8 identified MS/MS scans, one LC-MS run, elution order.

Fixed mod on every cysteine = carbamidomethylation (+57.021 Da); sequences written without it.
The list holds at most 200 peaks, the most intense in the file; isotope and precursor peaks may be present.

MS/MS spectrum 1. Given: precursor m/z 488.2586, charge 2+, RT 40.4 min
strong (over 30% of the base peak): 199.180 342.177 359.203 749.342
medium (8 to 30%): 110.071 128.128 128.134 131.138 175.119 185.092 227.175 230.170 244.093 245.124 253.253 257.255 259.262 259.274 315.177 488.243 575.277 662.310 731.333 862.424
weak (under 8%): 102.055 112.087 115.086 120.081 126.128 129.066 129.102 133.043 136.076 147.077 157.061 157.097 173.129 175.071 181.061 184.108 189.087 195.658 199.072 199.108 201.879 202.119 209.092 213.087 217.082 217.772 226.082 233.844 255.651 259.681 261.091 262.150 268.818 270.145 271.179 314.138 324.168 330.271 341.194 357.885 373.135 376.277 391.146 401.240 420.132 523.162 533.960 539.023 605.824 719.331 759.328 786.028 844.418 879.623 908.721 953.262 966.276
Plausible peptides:
* LLSSSEPSR [99%]
Mods: none
Formula: C40H70N12O16
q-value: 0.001
Order taken from the database: S5-E6
Peak annotations:
- 102.06: immonium E
- 112.09: immonium R-NH3
- 147.08: internal-SS-CO
- 157.06: internal-SS-H2O
- 157.10: internal-PS-CO
- 175.07: internal-SS
- 175.12: y1
- 185.09: internal-PS
- 189.09: internal-SE-CO
- 199.07: internal-SE-H2O
- 199.18: a2
- 217.08: internal-SE
- 227.18: b2
- 245.12: y2-NH3
- 262.15: y2
- 341.19: y3-H2O
- 342.18: y3-NH3
- 359.20: y3
- 391.15: internal-SSSE
- 401.24: b4
- 575.28: y5
- 662.31: y6
- 731.33: y7-H2O
- 749.34: y7
- 844.42: y8-H2O
- 862.42: y8

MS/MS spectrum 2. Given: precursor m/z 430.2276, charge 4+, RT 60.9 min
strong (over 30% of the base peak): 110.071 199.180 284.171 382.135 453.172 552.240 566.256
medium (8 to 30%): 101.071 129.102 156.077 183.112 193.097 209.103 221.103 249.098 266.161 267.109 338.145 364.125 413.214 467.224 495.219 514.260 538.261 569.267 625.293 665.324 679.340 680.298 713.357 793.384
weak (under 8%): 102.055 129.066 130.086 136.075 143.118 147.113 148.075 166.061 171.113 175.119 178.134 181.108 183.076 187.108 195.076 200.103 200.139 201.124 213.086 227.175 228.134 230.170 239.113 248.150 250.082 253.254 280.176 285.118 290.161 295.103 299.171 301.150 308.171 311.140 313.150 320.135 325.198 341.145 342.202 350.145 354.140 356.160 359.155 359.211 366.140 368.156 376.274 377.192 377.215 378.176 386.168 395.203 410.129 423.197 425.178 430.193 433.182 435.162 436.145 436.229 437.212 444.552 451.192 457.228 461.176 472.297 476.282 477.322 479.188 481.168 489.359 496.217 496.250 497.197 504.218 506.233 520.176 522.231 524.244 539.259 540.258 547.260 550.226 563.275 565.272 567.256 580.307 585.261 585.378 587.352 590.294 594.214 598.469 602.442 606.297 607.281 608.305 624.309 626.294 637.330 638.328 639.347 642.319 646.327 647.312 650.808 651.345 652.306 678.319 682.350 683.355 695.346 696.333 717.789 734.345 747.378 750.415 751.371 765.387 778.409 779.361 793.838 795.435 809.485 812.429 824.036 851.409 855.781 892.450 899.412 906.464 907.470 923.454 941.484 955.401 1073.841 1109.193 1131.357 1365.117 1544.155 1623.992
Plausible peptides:
* LIDEHAVQVAQTEHK [99%]
Mods: none
Formula: C74H120N22O25
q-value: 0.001
Order taken from the database: E4-H5
Peak annotations:
- 101.07: immonium Q
- 102.06: immonium E
- 110.07: immonium H
- 129.10: y1-H2O
- 130.09: y1-NH3
- 147.11: y1
- 199.18: a2
- 227.18: b2
- 266.16: y2-H2O
- 284.17: y2
- 299.17: internal-AVQ
- 301.15: internal-AQT
- 308.17: internal-HAV
- 313.15: y5-NH3++
- 320.14: internal-EHA-H2O
- 338.15: internal-EHA
- 341.15: internal-QTE-H2O
- 342.20: b3
- 350.15: internal-TEH-H2O
- 359.16: internal-QTE
- 364.13: internal-DEH-H2O
- 368.16: internal-TEH
- 382.14: internal-DEH
- 395.20: y3-H2O
- 413.21: y3
- 430.19: internal-AQTE
- 436.23: internal-HAVQ
- 437.21: internal-EHAV
- 453.17: internal-DEHA
- 495.22: internal-IDEH
- 496.22: internal-QTEH
- 496.25: y4-H2O
- 514.26: y4
- 580.31: a5
- 590.29: b5-H2O
- 608.31: b5
- 624.31: y5-H2O
- 625.29: y5-NH3
- 626.29: y5-NH3 isotope
- 642.32: y5
- 651.35: a6
- 679.34: b6
- 695.35: y6-H2O
- 696.33: y6-NH3
- 713.36: y6
- 750.42: a7
- 778.41: b7
- 812.43: y7
- 906.46: b8
- 907.47: b8 isotope
- 923.45: y8-NH3

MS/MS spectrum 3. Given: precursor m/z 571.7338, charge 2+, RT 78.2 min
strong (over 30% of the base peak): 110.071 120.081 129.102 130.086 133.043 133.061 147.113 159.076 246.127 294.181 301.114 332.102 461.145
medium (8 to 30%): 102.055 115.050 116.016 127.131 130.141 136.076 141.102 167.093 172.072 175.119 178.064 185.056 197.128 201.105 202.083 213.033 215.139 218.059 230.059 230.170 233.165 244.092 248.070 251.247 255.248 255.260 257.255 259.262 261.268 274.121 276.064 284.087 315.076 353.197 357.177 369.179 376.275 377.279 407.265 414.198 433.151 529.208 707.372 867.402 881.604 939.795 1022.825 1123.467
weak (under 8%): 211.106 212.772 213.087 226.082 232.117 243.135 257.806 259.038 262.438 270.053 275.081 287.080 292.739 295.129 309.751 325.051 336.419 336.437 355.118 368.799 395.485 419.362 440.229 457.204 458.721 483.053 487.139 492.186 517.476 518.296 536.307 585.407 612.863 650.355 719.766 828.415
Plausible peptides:
* DCCGNELFK [99%]
Mods: only the fixed ones
Formula: C46H71N13O17S2
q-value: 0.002
Order taken from the database: D1-C2
Peak annotations:
- 102.06: immonium E
- 120.08: immonium F
- 129.10: y1-H2O
- 130.09: y1-NH3
- 133.04: immonium C(cam)
- 147.11: y1
- 248.07: a2
- 276.06: b2
- 294.18: y2
- 407.27: y3
- 518.30: y4-H2O
- 536.31: y4
- 650.36: y5
- 707.37: y6
- 867.40: y7

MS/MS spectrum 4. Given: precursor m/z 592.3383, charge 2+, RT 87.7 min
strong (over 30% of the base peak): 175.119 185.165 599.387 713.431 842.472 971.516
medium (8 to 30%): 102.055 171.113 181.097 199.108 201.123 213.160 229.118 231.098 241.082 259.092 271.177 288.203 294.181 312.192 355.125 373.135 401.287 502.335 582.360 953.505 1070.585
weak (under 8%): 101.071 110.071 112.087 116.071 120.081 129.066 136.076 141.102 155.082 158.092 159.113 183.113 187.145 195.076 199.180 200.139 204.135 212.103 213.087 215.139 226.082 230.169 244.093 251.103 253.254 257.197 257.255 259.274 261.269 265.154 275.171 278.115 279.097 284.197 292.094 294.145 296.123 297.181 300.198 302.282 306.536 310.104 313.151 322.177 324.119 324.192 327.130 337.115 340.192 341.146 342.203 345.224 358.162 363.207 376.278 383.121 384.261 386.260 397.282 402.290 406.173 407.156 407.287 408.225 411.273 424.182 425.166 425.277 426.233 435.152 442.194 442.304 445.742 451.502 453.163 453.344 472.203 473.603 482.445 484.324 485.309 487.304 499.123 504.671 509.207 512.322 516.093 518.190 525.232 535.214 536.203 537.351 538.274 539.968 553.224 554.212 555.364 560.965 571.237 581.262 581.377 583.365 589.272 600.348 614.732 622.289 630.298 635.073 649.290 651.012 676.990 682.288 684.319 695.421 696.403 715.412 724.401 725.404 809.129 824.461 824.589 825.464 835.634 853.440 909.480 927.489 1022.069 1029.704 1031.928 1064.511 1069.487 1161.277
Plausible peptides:
* LVEENPTILR [99%]
Mods: none
Formula: C52H90N14O17
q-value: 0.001
Order taken from the database: none
Peak annotations:
- 102.06: immonium E
- 112.09: immonium R-NH3
- 158.09: y1-NH3
- 171.11: internal-PT-CO
- 175.12: y1
- 181.10: internal-PT-H2O
- 185.17: a2
- 187.15: internal-TI-CO
- 199.11: internal-PT
- 201.12: internal-VE-CO
- 212.10: internal-NP
- 213.16: b2
- 215.14: internal-TI
- 226.08: internal-EN-H2O
- 229.12: internal-VE
- 231.10: internal-EE-CO
- 241.08: internal-EE-H2O
- 244.09: internal-EN
- 259.09: internal-EE
- 271.18: y2-NH3
- 288.20: y2
- 294.18: internal-PTI-H2O
- 300.20: y5++
- 312.19: internal-PTI
- 313.15: internal-NPT
- 324.19: b3-H2O
- 341.15: internal-ENP
- 342.20: b3
- 355.13: internal-EEN-H2O
- 358.16: internal-VEE
- 373.14: internal-EEN
- 384.26: y3-NH3
- 401.29: y3
- 402.29: y3 isotope
- 425.28: internal-PTIL
- 426.23: internal-NPTI
- 442.19: internal-ENPT
- 472.20: internal-VEEN
- 484.32: y4-H2O
- 485.31: y4-NH3
- 502.34: y4
- 581.38: y5-H2O
- 582.36: y5-NH3
- 583.37: y5-NH3 isotope
- 599.39: y5
- 695.42: y6-H2O
- 696.40: y6-NH3
- 713.43: y6
- 824.46: y7-H2O
- 825.46: y7-H2O isotope
- 842.47: y7
- 953.51: y8-H2O
- 971.52: y8
- 1070.59: y9

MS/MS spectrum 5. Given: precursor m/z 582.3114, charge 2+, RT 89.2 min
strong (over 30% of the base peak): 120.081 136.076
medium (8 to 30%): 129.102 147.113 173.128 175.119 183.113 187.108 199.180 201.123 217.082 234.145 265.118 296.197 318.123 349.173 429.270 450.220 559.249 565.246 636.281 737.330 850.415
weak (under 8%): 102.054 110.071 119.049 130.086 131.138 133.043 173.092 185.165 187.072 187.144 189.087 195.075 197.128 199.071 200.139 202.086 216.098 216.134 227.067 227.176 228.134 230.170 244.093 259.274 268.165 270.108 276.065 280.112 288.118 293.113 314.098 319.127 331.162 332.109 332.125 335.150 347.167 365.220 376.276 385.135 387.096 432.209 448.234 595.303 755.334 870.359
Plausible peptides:
* LSILTADTDSK [99%]
Mods: none
Formula: C49H86N12O20
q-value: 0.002
Order taken from the database: L1-S2
Peak annotations:
- 129.10: y1-H2O
- 130.09: y1-NH3
- 147.11: y1
- 173.13: a2
- 183.11: b2-H2O
- 201.12: b2
- 216.13: y2-H2O
- 234.15: y2
- 270.11: internal-TAD-H2O
- 288.12: internal-TAD
- 296.20: b3-H2O
- 314.10: internal-DTD-H2O
- 331.16: y3-H2O
- 332.11: internal-DTD
- 349.17: y3
- 432.21: y4-H2O
- 450.22: y4
- 565.25: y5
- 636.28: y6
- 737.33: y7
- 850.42: y8

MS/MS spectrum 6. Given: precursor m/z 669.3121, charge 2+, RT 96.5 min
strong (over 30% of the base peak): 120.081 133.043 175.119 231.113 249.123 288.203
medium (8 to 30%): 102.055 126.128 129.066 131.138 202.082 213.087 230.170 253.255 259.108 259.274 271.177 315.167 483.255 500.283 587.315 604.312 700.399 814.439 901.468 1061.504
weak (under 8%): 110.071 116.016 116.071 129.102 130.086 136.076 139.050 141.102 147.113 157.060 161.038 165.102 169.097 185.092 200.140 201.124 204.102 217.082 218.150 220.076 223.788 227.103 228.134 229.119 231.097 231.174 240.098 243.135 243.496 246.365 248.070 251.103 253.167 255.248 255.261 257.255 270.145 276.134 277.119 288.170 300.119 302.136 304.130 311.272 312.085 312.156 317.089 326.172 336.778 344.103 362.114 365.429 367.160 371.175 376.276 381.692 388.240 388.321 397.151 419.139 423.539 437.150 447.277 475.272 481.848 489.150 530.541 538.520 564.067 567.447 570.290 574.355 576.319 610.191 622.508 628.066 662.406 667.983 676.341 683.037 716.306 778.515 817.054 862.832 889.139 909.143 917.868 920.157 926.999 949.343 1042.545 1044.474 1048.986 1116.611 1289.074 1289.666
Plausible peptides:
* EFCSNLSPDIR [99%]
Mods: only the fixed ones
Formula: C56H88N16O20S
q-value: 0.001
Order taken from the database: E1-F2, P8-D9
Peak annotations:
- 102.06: a1
- 120.08: immonium F
- 133.04: immonium C(cam)
- 175.12: y1
- 185.09: internal-SP
- 200.14: internal-NL-CO
- 201.12: internal-LS
- 202.08: internal-SN
- 213.09: internal-PD
- 220.08: internal-CS-CO
- 228.13: internal-NL
- 229.12: internal-DI
- 248.07: internal-CS
- 249.12: a2
- 259.11: b2-H2O
- 271.18: y2-NH3
- 277.12: b2
- 288.20: y2
- 300.12: internal-SPD
- 315.17: internal-SNL
- 326.17: internal-PDI
- 344.10: internal-CSN-H2O
- 362.11: internal-CSN
- 419.14: b3-H2O
- 437.15: b3
- 483.26: y4-NH3
- 500.28: y4
- 570.29: y5-NH3
- 587.32: y5
- 700.40: y6
- 814.44: y7
- 901.47: y8
- 1044.47: y9-NH3
- 1061.50: y9

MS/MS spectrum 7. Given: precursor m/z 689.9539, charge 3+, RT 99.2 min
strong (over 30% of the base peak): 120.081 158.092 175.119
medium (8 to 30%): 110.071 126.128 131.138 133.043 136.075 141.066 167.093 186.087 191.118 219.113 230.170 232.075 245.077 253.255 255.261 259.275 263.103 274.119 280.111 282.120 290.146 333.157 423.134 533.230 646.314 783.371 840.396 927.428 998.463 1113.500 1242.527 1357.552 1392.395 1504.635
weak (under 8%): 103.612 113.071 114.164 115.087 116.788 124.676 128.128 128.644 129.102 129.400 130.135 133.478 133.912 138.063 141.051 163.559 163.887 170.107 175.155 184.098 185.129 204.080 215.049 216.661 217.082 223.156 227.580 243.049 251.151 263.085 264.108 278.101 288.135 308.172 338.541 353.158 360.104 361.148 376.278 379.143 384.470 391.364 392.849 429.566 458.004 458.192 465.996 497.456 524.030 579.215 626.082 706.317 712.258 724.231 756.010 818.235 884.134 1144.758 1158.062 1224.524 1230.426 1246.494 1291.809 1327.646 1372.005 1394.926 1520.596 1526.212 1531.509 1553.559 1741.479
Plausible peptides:
* NAFACFDEDASGHINEDR [99%]
Mods: only the fixed ones
Formula: C85H122N26O33S
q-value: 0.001
Order taken from the database: N1-A2, A4-C5, N15-E16
Peak annotations:
- 110.07: immonium H
- 120.08: immonium F
- 133.04: immonium C(cam)
- 158.09: a2
- 175.12: y1
- 186.09: b2
- 191.12: internal-AF-CO
- 204.08: internal-AC-CO
- 217.08: internal-DE-CO
- 219.11: internal-AF
- 223.16: internal-HI-CO
- 232.08: internal-AC
- 245.08: internal-DE
- 251.15: internal-HI
- 263.10: internal-FD
- 264.11: internal-SGH-H2O
- 282.12: internal-SGH
- 290.15: y2
- 308.17: internal-GHI
- 333.16: b3
- 353.16: internal-ASGH
- 360.10: internal-DED
- 379.14: internal-FAC
- 423.13: internal-CFD
- 533.23: y4
- 646.31: y5
- 783.37: y6
- 840.40: y7
- 927.43: y8
- 998.46: y9
- 1113.50: y10
- 1224.52: y11-H2O
- 1242.53: y11
- 1357.55: y12
- 1504.64: y13

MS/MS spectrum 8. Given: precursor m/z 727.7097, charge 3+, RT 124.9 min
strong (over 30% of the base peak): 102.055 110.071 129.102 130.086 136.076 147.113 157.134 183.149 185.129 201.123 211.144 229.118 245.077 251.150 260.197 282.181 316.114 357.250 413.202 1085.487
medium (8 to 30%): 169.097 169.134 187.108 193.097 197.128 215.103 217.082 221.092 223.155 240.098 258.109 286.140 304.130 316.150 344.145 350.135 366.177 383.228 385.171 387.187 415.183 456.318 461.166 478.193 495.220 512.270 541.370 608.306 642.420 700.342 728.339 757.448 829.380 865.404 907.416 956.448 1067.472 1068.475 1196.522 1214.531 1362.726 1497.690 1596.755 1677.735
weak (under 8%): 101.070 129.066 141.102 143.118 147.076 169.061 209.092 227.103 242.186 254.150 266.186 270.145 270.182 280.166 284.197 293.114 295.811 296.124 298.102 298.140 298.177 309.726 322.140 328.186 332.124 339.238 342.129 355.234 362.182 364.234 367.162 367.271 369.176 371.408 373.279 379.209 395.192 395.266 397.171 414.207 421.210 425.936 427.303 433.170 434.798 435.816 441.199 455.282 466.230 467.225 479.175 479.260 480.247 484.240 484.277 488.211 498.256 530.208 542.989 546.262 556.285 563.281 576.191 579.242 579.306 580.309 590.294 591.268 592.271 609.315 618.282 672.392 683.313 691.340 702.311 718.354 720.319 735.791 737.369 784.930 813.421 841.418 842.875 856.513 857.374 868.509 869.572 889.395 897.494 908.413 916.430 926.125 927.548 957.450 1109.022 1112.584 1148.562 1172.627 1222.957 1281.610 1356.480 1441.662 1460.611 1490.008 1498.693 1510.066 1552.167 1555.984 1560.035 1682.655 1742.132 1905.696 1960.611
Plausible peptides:
* VEGYEQLHLDEPVTDVPLK [99%]
Mods: none
Formula: C98H153N23O33
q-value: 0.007
Order taken from the database: V1-E2, Y4-L7, D10-E11, P12-V13, T14-D15
Peak annotations:
- 101.07: immonium Q
- 102.06: immonium E
- 110.07: immonium H
- 129.10: y1-H2O
- 130.09: y1-NH3
- 136.08: immonium Y
- 147.11: y1
- 201.12: a2
- 229.12: b2
- 242.19: y2-H2O
- 260.20: y2
- 280.17: internal-PVT-H2O
- 286.14: b3
- 298.14: internal-VTD-H2O
- 298.18: internal-PVT
- 316.15: internal-VTD
- 328.19: y6-NH3++
- 332.12: internal-EGY-H2O
- 339.24: y3-H2O
- 342.13: internal-DEP
- 350.14: internal-EGY
- 357.25: y3
- 364.23: internal-LHL
- 366.18: internal-HLD
- 379.21: internal-QLH
- 413.20: internal-PVTD
- 414.21: internal-PVTD isotope
- 441.20: internal-DEPV
- 456.32: y4
- 478.19: internal-GYEQ
- 479.18: internal-EGYE
- 479.26: internal-LHLD
- 495.22: internal-HLDE
- 512.27: internal-PVTDV
- 672.39: y6
- 868.51: y8
- 956.45: b8
- 957.45: b8 isotope
- 1112.58: y10
- 1362.73: y12

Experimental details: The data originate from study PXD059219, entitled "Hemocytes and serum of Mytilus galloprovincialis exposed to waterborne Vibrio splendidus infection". The sample was obtained from Mytilus galloprovincialis. Sample details: run type: fraction series; material: hemocytes; tmt mix: 5 control and 5 Vibrio splendidus infected pools; fraction: high pH fraction 1. Digestion protease: trypsin. Instrument = LTQ Orbitrap Elite.